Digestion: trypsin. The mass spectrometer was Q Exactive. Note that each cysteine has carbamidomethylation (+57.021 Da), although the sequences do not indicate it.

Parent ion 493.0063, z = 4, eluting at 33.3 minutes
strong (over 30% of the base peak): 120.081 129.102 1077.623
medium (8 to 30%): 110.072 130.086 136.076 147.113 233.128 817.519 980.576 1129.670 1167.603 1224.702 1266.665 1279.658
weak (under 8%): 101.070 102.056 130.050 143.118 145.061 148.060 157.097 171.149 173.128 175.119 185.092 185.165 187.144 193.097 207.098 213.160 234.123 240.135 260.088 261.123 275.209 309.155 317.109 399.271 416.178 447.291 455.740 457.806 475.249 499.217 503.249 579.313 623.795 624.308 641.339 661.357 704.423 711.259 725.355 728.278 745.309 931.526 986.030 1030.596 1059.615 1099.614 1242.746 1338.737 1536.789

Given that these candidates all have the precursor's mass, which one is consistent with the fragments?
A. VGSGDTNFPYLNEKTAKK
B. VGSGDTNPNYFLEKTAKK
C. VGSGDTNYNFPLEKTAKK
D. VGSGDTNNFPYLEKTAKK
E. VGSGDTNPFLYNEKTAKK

VGSGDTNNFPYLEKTAKK, choice D. A count of matched b and y ions gives 7 for A, 8 for B, 8 for C, 12 for D and 7 for E.

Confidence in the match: high, 99%
Fragment ions:
E immonium 102.056
F immonium 120.081
a2 129.102
y1-NH3 130.086
Y immonium 136.076
int. GS 145.061
y1 147.113
b2 157.097
int. PY-CO 233.128
int. SGD 260.088
int. PY 261.123
y2 275.209
int. GSGD 317.109
b5 416.178
y4 447.291
b6-H2O 499.217
int. PYLE 503.249
y11-NH3^2 661.357
y6 704.423
b8-NH3 728.278
b8 745.309
y7 817.519
y8 980.576
y9-H2O 1059.615
y9 1077.623
y10 1224.702
y11 1338.737
y13-NH3 1536.789